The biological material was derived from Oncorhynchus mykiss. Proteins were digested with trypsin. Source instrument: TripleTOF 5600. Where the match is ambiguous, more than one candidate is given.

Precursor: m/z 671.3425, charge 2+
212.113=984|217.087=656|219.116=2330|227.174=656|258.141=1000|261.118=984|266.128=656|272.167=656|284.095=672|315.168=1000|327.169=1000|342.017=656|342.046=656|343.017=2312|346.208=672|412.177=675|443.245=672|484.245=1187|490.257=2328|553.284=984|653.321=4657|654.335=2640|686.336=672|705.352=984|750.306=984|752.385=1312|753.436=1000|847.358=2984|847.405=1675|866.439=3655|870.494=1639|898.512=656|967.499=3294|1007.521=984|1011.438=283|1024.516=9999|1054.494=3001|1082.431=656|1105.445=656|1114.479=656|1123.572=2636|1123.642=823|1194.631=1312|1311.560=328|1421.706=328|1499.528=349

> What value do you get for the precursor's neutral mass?
1340.670 Da. Working: subtract the proton mass 1.00728 from the m/z, then multiply by 2.

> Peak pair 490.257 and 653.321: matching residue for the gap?
A residue mass of 163.063, that of tyrosine (Y), matches the observed gap of 163.064.

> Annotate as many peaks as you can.
219.116 b2, 315.168 TNV internal, 484.245 y8²⁺, 490.257 y4, 553.284 y10-H2O²⁺, 653.321 y5, 752.385 y6, 866.439 y7, 967.499 y8, 1024.516 y9, 1123.572 y10, 1194.631 y11

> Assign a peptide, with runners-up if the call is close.
FAVGTNVYSVER (firm, 98%)

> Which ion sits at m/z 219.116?
Ion: b2. m/z: 219.116. Corresponds to the first 2 residues (FA), charge 1+.

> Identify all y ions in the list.
y4, y5, y6, y7, y8, y9, y10 and y11.

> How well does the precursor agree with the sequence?
From the calculated m/z, 671.3435, an error of -1.5 ppm follows.